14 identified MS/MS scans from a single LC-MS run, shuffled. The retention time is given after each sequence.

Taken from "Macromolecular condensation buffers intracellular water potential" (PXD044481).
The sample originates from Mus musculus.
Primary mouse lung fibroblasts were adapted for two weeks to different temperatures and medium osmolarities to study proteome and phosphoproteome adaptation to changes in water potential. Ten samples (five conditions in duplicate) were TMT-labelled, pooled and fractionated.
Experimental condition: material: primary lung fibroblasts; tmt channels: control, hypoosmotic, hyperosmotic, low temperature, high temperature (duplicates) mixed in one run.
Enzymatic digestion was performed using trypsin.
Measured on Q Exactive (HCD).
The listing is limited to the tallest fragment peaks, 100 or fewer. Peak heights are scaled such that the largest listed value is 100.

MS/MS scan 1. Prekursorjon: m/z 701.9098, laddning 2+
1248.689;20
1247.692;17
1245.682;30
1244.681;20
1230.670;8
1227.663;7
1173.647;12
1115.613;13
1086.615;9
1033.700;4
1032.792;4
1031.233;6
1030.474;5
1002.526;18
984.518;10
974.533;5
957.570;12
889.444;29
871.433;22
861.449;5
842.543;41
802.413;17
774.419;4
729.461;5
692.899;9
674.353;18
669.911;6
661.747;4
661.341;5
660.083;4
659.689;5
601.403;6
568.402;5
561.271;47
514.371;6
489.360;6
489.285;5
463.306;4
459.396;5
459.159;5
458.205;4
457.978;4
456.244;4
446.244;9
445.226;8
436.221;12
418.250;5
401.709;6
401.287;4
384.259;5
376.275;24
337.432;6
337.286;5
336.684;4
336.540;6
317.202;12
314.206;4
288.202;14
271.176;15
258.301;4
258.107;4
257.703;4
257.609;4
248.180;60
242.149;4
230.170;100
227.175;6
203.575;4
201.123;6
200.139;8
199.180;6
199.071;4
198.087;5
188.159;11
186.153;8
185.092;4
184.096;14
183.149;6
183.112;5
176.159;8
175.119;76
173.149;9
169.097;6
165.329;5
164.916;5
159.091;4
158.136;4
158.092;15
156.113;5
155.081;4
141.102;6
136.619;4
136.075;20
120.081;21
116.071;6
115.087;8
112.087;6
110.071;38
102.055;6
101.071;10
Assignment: (+229.16)-SEDLQSLLLR
P(correct): 99%
Could also be: none
Assignments: 175.119 -> y1, 288.202 -> y2, 401.287 -> y3, 514.371 -> y4, 601.403 -> y5, 729.461 -> y6, 842.543 -> y7, 957.570 -> y8, 1086.615 -> y9, 317.202 -> b1, 446.244 -> b2, 561.271 -> b3, 674.353 -> b4, 802.413 -> b5, 889.444 -> b6, 1002.526 -> b7, 1115.613 -> b8, 158.092 -> y1-NH3, 271.176 -> y2-NH3, 384.259 -> y3-NH3, 871.433 -> b6-H2O, 984.518 -> b7-H2O, 418.250 -> a2, 774.419 -> a5, 861.449 -> a6, 974.533 -> a7, 692.899 -> precursor-H2O^2, 314.206 -> int SLL, 101.071 -> imm Q, 102.055 -> imm E, 112.087 -> imm R-NH3, 230.170 -> intact tag
RT: 125.4 min

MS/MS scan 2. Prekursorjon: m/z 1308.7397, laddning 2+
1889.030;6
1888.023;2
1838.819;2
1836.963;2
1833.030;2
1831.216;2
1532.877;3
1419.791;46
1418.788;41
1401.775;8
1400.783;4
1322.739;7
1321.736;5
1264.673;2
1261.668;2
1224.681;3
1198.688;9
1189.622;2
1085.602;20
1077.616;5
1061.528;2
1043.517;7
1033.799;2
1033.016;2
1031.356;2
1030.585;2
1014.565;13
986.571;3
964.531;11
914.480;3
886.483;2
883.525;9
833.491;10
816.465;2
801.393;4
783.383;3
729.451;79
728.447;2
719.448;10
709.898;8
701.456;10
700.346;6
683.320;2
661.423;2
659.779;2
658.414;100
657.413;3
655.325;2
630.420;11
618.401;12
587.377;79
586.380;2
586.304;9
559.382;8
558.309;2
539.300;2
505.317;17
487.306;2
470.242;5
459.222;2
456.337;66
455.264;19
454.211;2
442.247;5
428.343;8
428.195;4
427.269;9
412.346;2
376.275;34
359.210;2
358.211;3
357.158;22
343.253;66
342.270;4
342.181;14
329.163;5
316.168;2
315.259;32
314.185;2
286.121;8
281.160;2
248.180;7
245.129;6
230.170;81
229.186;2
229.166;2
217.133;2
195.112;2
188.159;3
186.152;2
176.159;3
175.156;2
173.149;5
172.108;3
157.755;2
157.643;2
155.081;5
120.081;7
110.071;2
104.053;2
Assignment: (+229.16)-ILMAAPGMAIPPFIMNTLEK(+229.16)
P(correct): 99%
Could also be: none
Assignments: 376.275 -> y1, 505.317 -> y2, 618.401 -> y3, 719.448 -> y4, 833.491 -> y5, 964.531 -> y6, 1077.616 -> y7, 1224.681 -> y8, 1321.736 -> y9, 1418.788 -> y10, 709.898 -> y10^2, 1888.023 -> y15, 343.253 -> b1, 456.337 -> b2, 587.377 -> b3, 658.414 -> b4, 729.451 -> b5, 883.525 -> b7, 1014.565 -> b8, 1085.602 -> b9, 1198.688 -> b10, 487.306 -> y2-H2O, 816.465 -> y5-NH3, 1400.783 -> y10-H2O, 315.259 -> a1, 428.343 -> a2, 559.382 -> a3, 630.420 -> a4, 701.456 -> a5, 986.571 -> a8, 155.081 -> int PG, 195.112 -> int PP, 217.133 -> int PF-CO, 245.129 -> int PF, 286.121 -> int PGM, 316.168 -> int LMA, 342.181 -> int PPF, 357.158 -> int APGM, 358.211 -> int PFI, 455.264 -> int IPPF, 470.242 -> int PGMAI, 586.304 -> int PPFIM, 700.346 -> int PPFIMN, 104.053 -> imm M, 120.081 -> imm F, 230.170 -> intact tag, 1322.739 -> y9 isotope, 1419.791 -> y10 isotope
RT: 150.4 min

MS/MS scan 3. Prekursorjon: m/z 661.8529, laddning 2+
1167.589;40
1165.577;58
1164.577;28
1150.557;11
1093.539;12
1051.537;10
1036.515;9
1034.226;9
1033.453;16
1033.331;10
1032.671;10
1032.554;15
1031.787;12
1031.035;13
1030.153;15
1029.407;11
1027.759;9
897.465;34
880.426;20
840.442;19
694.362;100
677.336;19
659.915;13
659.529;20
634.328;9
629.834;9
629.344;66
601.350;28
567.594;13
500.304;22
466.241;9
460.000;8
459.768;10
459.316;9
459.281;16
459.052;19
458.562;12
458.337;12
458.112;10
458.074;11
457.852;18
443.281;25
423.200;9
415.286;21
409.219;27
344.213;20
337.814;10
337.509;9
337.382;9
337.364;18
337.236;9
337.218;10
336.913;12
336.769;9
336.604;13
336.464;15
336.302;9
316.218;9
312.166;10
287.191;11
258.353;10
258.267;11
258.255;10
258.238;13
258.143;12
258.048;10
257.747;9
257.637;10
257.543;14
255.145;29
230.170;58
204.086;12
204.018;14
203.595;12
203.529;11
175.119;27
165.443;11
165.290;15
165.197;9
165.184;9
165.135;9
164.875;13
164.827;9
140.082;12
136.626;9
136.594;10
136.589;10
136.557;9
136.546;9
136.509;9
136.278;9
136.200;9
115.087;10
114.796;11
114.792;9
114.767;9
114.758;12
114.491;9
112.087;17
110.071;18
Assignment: (+229.16)-GGVGEPGGGPGPR
P(correct): 99%
Could also be: none
Assignments: 175.119 -> y1, 694.362 -> y8, 880.426 -> y10, 1036.515 -> y12, 287.191 -> b1, 344.213 -> b2, 443.281 -> b3, 500.304 -> b4, 629.344 -> b5, 840.442 -> b8, 897.465 -> b9, 1051.537 -> b11, 255.145 -> y2-NH3, 312.166 -> y3-NH3, 409.219 -> y4-NH3, 466.241 -> y5-NH3, 677.336 -> y8-NH3, 316.218 -> a2, 415.286 -> a3, 601.350 -> a5, 423.200 -> int PGGGPG, 112.087 -> imm R-NH3, 230.170 -> intact tag
RT: 39.1 min

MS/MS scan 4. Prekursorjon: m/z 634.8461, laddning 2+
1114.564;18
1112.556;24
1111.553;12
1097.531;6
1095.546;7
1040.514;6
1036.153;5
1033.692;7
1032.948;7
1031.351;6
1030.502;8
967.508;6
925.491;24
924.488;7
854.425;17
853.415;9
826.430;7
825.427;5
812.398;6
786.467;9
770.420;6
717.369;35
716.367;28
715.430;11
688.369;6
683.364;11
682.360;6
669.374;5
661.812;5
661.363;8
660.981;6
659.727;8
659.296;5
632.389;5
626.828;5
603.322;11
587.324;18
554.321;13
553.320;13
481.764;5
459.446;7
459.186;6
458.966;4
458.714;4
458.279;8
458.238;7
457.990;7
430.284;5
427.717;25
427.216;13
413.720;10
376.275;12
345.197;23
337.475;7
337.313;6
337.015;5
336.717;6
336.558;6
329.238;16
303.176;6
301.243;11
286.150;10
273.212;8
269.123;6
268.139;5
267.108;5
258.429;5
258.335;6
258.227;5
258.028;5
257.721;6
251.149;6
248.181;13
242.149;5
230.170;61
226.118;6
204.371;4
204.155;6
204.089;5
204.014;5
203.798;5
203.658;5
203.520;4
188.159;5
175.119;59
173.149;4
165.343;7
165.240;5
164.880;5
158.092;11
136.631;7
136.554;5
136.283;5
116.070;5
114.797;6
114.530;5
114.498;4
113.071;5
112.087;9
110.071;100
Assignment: (+229.16)-DIEEHLQR
P(correct): 90%
Could also be: none
Assignments: 175.119 -> y1, 303.176 -> y2, 553.320 -> y4, 682.360 -> y5, 924.488 -> y7, 345.197 -> b1, 458.279 -> b2, 587.324 -> b3, 716.367 -> b4, 427.216 -> b5^2, 158.092 -> y1-NH3, 286.150 -> y2-NH3, 430.284 -> a2, 688.369 -> a4, 110.071 -> imm H, 112.087 -> imm R-NH3, 230.170 -> intact tag
RT: 46.2 min

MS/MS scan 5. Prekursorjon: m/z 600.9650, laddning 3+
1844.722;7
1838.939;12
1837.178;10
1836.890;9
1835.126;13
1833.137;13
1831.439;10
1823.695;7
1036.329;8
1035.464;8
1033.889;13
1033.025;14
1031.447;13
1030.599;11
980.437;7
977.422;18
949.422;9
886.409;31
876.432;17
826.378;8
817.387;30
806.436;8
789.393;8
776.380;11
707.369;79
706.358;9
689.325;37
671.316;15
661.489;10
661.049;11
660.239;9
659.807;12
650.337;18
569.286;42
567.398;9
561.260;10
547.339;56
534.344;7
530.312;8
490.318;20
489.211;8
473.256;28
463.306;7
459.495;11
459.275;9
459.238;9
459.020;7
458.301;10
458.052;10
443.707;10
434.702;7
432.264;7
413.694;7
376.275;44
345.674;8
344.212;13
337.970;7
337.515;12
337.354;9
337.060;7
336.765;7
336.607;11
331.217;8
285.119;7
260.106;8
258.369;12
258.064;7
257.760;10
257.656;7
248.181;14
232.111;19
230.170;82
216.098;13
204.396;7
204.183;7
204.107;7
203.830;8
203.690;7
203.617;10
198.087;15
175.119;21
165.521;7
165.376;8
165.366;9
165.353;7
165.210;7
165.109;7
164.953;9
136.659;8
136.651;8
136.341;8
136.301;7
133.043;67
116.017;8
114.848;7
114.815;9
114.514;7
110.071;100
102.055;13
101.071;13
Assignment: (+229.16)-TTMSPEVHQEQER
P(correct): 99%
Could also be: none
Assignments: 175.119 -> y1, 561.260 -> y4, 689.325 -> y5, 826.378 -> y6, 413.694 -> y6^2, 331.217 -> b1, 432.264 -> b2, 650.337 -> b4, 876.432 -> b6, 671.316 -> y5-H2O, 101.071 -> imm Q, 102.055 -> imm E, 110.071 -> imm H, 230.170 -> intact tag
RT: 39.4 min

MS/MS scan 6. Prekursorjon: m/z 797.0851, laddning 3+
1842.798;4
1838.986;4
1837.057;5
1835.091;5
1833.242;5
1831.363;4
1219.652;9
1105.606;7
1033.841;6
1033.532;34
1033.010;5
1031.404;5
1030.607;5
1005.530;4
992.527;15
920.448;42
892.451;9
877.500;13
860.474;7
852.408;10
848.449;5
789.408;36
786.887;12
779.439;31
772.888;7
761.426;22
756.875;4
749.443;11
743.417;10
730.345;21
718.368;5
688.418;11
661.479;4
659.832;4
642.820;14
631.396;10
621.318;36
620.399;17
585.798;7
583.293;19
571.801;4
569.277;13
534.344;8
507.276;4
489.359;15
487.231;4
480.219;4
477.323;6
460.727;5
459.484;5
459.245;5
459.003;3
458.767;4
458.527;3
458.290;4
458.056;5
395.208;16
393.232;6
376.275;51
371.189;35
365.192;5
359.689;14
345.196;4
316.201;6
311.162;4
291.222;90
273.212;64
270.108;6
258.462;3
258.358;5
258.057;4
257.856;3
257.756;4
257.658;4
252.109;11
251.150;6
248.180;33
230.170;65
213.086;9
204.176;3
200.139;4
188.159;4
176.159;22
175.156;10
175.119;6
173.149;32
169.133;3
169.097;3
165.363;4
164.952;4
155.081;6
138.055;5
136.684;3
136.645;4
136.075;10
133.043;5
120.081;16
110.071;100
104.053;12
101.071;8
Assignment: (+229.16)-YNNPAMLHNIDQEMLK(+229.16)
P(correct): 99%
Could also be: none
Assignments: 376.275 -> y1, 489.359 -> y2, 620.399 -> y3, 749.443 -> y4, 877.500 -> y5, 992.527 -> y6, 1105.606 -> y7, 1219.652 -> y8, 393.232 -> b1, 507.276 -> b2, 621.318 -> b3, 718.368 -> b4, 789.408 -> b5, 920.448 -> b6, 1033.532 -> b7, 585.798 -> b8^2, 642.820 -> b9^2, 756.875 -> b11^2, 860.474 -> y5-NH3, 892.451 -> a6, 1005.530 -> a7, 365.192 -> int LHN, 480.219 -> int HNID, 101.071 -> imm Q, 104.053 -> imm M, 110.071 -> imm H, 136.075 -> imm Y, 230.170 -> intact tag
RT: 119.2 min

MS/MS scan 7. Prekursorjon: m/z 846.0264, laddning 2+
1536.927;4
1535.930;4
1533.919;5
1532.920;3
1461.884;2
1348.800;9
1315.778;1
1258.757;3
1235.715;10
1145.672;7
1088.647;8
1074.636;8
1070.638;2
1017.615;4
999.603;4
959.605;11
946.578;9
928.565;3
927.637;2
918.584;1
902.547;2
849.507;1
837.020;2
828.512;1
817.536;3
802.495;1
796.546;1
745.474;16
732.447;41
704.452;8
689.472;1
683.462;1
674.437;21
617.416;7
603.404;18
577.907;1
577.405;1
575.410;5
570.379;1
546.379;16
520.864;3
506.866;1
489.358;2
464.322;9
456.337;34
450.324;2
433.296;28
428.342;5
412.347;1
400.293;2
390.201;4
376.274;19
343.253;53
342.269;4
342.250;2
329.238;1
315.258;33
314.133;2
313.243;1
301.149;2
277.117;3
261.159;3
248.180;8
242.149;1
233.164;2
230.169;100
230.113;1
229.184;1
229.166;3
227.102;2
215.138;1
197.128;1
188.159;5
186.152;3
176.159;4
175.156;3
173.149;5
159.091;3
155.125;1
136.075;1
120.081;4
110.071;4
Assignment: (+229.16)-ILFEITAGALGK(+229.16)
P(correct): 99%
Could also be: none
Assignments: 376.274 -> y1, 433.296 -> y2, 546.379 -> y3, 617.416 -> y4, 674.437 -> y5, 745.474 -> y6, 959.605 -> y8, 1088.647 -> y9, 1235.715 -> y10, 1348.800 -> y11, 343.253 -> b1, 456.337 -> b2, 603.404 -> b3, 732.447 -> b4, 946.578 -> b6, 1017.615 -> b7, 1074.636 -> b8, 1145.672 -> b9, 1258.757 -> b10, 1315.778 -> b11, 828.512 -> y7-H2O, 1070.638 -> y9-H2O, 928.565 -> b6-H2O, 999.603 -> b7-H2O, 315.258 -> a1, 428.342 -> a2, 575.410 -> a3, 704.452 -> a4, 918.584 -> a6, 837.020 -> precursor-H2O^2, 197.128 -> int IT-H2O, 215.138 -> int IT, 230.113 -> int TAG, 233.164 -> int LF-CO, 242.149 -> int GAL, 261.159 -> int LF, 277.117 -> int FE, 301.149 -> int TAGA, 390.201 -> int LFE, 120.081 -> imm F, 230.169 -> intact tag
RT: 149.4 min

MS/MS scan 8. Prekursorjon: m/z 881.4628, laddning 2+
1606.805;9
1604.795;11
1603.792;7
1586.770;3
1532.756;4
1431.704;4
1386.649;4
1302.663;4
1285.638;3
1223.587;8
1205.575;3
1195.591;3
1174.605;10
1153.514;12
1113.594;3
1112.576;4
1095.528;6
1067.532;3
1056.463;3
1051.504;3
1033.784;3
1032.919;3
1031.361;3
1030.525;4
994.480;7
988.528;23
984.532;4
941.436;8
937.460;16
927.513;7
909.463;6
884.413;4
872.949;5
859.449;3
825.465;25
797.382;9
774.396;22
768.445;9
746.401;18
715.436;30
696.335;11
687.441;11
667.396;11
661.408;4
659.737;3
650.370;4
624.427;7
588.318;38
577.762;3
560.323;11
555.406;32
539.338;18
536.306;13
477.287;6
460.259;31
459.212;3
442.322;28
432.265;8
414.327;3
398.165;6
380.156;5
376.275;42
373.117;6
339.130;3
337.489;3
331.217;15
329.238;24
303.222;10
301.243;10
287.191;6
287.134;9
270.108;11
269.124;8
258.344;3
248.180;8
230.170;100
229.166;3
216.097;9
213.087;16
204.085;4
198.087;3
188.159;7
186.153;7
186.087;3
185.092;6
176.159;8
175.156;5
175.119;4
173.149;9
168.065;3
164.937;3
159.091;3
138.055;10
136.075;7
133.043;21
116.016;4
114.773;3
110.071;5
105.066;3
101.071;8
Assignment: (+229.16)-TEQWYGTQYK(+229.16)
P(correct): 99%
Could also be: none
Assignments: 376.275 -> y1, 539.338 -> y2, 667.396 -> y3, 768.445 -> y4, 825.465 -> y5, 988.528 -> y6, 1174.605 -> y7, 1302.663 -> y8, 1431.704 -> y9, 331.217 -> b1, 460.259 -> b2, 588.318 -> b3, 774.396 -> b4, 937.460 -> b5, 994.480 -> b6, 1095.528 -> b7, 1223.587 -> b8, 1386.649 -> b9, 650.370 -> y3-NH3, 1285.638 -> y8-NH3, 1205.575 -> b8-H2O, 303.222 -> a1, 432.265 -> a2, 560.323 -> a3, 746.401 -> a4, 909.463 -> a5, 1067.532 -> a7, 1195.591 -> a8, 872.949 -> precursor-NH3^2, 269.124 -> int GTQ-H2O, 287.134 -> int GTQ, 101.071 -> imm Q, 136.075 -> imm Y, 159.091 -> imm W, 230.170 -> intact tag
RT: 88.7 min

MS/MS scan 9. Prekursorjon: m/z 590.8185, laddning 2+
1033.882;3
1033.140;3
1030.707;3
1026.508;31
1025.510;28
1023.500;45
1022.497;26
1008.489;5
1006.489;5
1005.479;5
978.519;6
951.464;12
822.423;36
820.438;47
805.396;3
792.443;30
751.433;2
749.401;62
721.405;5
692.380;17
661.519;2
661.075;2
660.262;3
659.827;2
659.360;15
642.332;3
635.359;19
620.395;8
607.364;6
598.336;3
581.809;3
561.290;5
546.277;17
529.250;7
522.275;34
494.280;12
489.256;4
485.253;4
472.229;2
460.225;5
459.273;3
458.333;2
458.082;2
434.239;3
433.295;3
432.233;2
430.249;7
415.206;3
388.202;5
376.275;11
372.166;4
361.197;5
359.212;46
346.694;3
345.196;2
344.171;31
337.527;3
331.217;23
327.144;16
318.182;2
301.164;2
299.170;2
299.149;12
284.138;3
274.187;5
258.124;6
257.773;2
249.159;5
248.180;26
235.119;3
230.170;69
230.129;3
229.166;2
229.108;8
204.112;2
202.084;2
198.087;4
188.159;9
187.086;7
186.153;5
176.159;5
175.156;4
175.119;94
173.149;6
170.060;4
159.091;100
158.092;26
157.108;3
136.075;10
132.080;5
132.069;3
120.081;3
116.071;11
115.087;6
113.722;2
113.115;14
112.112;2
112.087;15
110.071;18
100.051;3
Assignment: (+229.16)-EYLGGAWR
P(correct): 99%
Could also be: none
Assignments: 175.119 -> y1, 361.197 -> y2, 432.233 -> y3, 489.256 -> y4, 546.277 -> y5, 659.360 -> y6, 822.423 -> y7, 359.212 -> b1, 522.275 -> b2, 635.359 -> b3, 692.380 -> b4, 749.401 -> b5, 820.438 -> b6, 157.108 -> y1-H2O, 158.092 -> y1-NH3, 344.171 -> y2-NH3, 415.206 -> y3-NH3, 472.229 -> y4-NH3, 529.250 -> y5-NH3, 642.332 -> y6-NH3, 805.396 -> y7-NH3, 331.217 -> a1, 494.280 -> a2, 607.364 -> a3, 721.405 -> a5, 792.443 -> a6, 581.809 -> precursor-H2O^2, 230.129 -> int AW-CO, 258.124 -> int AW, 299.170 -> int LGGA, 372.166 -> int GGAW, 112.087 -> imm R-NH3, 136.075 -> imm Y, 159.091 -> imm W, 230.170 -> intact tag
RT: 88.5 min

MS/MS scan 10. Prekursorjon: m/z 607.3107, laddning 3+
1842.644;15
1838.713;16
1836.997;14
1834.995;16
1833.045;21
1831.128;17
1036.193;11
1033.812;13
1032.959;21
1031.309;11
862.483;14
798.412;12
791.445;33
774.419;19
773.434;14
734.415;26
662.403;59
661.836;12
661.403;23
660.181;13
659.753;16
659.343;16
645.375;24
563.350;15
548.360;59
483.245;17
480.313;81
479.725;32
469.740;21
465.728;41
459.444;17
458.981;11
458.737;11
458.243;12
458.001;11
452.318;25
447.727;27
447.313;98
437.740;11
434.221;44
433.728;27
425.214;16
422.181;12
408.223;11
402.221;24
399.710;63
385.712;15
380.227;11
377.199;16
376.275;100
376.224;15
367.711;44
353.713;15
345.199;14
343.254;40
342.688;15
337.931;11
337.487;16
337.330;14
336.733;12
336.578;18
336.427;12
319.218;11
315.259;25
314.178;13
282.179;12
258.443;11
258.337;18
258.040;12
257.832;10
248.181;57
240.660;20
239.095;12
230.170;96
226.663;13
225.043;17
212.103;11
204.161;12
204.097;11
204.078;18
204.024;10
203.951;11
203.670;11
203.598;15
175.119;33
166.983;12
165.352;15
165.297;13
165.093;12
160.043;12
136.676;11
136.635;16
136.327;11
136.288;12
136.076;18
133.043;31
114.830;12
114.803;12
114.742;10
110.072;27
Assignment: (+229.16)-IHM(+15.99)GNC(+57.02)AENTAK(+229.16)
P(correct): 99%
Could also be: none
Assignments: 376.275 -> y1, 447.313 -> y2, 548.360 -> y3, 662.403 -> y4, 791.445 -> y5, 862.483 -> y6, 343.254 -> b1, 480.313 -> b2, 240.660 -> b2^2, 314.178 -> b3^2, 342.688 -> b4^2, 798.412 -> b5, 399.710 -> b5^2, 479.725 -> b6^2, 645.375 -> y4-NH3, 773.434 -> y5-H2O, 774.419 -> y5-NH3, 563.350 -> b3-CH4SO, 734.415 -> b5-CH4SO, 315.259 -> a1, 452.318 -> a2, 110.072 -> imm H, 133.043 -> imm C(cam), 230.170 -> intact tag
RT: 42.7 min

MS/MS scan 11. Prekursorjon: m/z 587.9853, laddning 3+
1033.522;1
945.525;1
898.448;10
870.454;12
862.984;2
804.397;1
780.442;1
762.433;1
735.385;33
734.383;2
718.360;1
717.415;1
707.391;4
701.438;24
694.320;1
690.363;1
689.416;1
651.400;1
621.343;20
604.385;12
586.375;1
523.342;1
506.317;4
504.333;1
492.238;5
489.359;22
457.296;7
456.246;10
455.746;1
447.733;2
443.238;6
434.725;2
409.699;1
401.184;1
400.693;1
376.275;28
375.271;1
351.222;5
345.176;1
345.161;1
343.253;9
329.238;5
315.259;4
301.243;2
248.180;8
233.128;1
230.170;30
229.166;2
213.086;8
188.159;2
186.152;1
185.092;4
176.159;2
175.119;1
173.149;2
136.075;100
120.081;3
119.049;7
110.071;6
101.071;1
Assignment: (+229.16)-IYDNYYPDLK(+229.16)
P(correct): 99%
Could also be: none
Assignments: 376.275 -> y1, 489.359 -> y2, 604.385 -> y3, 701.438 -> y4, 351.222 -> y4^2, 343.253 -> b1, 506.317 -> b2, 621.343 -> b3, 735.385 -> b4, 898.448 -> b5, 586.375 -> y3-H2O, 718.360 -> b4-NH3, 315.259 -> a1, 707.391 -> a4, 870.454 -> a5, 185.092 -> int PD-CO, 213.086 -> int PD, 136.075 -> imm Y, 230.170 -> intact tag
RT: 116.7 min

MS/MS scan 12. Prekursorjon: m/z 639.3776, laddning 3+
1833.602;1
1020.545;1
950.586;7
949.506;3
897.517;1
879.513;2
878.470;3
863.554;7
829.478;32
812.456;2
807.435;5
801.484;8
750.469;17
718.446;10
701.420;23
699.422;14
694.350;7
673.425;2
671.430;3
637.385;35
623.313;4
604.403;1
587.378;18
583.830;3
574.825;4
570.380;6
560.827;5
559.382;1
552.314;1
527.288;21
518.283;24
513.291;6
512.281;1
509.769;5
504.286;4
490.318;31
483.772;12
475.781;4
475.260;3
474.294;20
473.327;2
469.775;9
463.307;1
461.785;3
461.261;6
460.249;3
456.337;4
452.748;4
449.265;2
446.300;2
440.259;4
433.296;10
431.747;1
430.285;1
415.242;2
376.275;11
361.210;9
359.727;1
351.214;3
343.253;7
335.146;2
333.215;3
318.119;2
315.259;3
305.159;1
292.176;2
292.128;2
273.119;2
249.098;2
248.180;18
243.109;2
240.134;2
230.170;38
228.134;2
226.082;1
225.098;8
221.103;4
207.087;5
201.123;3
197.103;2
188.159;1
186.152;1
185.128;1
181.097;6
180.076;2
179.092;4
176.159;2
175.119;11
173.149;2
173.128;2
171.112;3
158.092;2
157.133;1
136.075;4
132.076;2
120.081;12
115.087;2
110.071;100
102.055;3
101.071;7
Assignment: (+229.16)-MLLNQHSLLFGGK(+229.16)
P(correct): 99%
Could also be: none
Assignments: 376.275 -> y1, 433.296 -> y2, 490.318 -> y3, 637.385 -> y4, 750.469 -> y5, 863.554 -> y6, 950.586 -> y7, 361.210 -> b1, 474.294 -> b2, 587.378 -> b3, 701.420 -> b4, 829.478 -> b5, 483.772 -> b6^2, 527.288 -> b7^2, 583.830 -> b8^2, 812.456 -> b5-NH3, 949.506 -> b6-NH3, 475.260 -> b6-NH3^2, 518.283 -> b7-H2O^2, 574.825 -> b8-H2O^2, 333.215 -> a1, 446.300 -> a2, 559.382 -> a3, 673.425 -> a4, 801.484 -> a5, 173.128 -> int SL-CO, 197.103 -> int HS-CO, 201.123 -> int SL, 207.087 -> int HS-H2O, 225.098 -> int HS, 228.134 -> int LN, 243.109 -> int NQ, 101.071 -> imm Q, 110.071 -> imm H, 120.081 -> imm F, 230.170 -> intact tag
Likely interfering peptide: (+229.16)-IINEPTAAAIAYGLDR/3 at m/z 639.69, with 175.119 -> y1, 456.337 -> b2, 460.249 -> y4, 570.380 -> b3, 623.313 -> y5, 694.350 -> y6, 699.422 -> b4, 807.435 -> y7, 878.470 -> y8, 897.517 -> b6, 1020.545 -> y10
RT: 138.3 min

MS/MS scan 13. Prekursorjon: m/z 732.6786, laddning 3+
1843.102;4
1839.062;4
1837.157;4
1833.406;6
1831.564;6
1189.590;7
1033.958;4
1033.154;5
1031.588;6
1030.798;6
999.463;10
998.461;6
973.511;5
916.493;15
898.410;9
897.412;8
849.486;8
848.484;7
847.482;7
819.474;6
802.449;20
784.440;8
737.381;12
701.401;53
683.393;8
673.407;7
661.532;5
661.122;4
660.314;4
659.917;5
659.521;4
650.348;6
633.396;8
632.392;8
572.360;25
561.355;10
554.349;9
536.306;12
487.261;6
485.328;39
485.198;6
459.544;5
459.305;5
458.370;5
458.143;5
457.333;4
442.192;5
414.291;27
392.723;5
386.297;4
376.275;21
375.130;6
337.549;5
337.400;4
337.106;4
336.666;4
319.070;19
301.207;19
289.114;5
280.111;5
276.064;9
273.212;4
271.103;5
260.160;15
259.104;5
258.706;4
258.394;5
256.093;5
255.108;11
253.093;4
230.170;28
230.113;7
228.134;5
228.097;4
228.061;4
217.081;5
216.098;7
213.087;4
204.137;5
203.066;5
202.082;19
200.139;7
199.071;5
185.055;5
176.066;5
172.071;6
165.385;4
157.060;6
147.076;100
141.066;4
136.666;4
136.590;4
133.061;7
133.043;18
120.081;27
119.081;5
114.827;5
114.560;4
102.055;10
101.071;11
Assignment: (+229.16)-ALASETNGTDSNGSNSSNIQ
P(correct): 99%
Could also be: none
Assignments: 147.076 -> y1, 260.160 -> y2, 301.207 -> b1, 414.291 -> b2, 485.328 -> b3, 572.360 -> b4, 701.401 -> b5, 802.449 -> b6, 916.493 -> b7, 973.511 -> b8, 1189.590 -> b10, 554.349 -> b4-H2O, 683.393 -> b5-H2O, 784.440 -> b6-H2O, 273.212 -> a1, 386.297 -> a2, 457.333 -> a3, 673.407 -> a5, 259.104 -> int SNG, 271.103 -> int SNS-H2O, 289.114 -> int SNS, 101.071 -> imm Q, 102.055 -> imm E, 230.170 -> intact tag
RT: 52.4 min

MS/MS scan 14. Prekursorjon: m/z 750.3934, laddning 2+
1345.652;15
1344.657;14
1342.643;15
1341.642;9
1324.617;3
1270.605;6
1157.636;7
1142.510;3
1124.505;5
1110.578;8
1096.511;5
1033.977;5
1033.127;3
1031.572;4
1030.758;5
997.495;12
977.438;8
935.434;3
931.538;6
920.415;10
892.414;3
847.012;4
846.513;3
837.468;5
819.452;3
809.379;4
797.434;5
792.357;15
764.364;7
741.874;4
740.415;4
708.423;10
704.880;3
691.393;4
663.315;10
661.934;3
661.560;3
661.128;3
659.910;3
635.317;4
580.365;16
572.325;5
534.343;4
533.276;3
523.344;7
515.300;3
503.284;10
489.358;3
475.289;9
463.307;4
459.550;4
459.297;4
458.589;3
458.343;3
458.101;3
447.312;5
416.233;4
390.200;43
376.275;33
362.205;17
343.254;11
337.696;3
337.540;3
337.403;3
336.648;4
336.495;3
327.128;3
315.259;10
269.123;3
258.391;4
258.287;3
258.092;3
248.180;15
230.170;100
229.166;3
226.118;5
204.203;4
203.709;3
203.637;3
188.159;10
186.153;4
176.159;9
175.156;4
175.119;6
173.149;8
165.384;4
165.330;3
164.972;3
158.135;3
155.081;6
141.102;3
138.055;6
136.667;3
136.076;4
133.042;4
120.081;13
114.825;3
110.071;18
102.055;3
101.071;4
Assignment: (+229.16)-C(+57.02)IC(+57.02)EQGFK(+229.16)
P(correct): 99%
Could also be: none
Assignments: 376.275 -> y1, 523.344 -> y2, 580.365 -> y3, 708.423 -> y4, 837.468 -> y5, 997.495 -> y6, 1110.578 -> y7, 390.200 -> b1, 503.284 -> b2, 663.315 -> b3, 792.357 -> b4, 920.415 -> b5, 977.438 -> b6, 1124.505 -> b7, 691.393 -> y4-NH3, 819.452 -> y5-H2O, 362.205 -> a1, 475.289 -> a2, 635.317 -> a3, 764.364 -> a4, 1096.511 -> a7, 741.874 -> precursor-NH3^2, 101.071 -> imm Q, 102.055 -> imm E, 120.081 -> imm F, 133.042 -> imm C(cam), 230.170 -> intact tag
RT: 79.0 min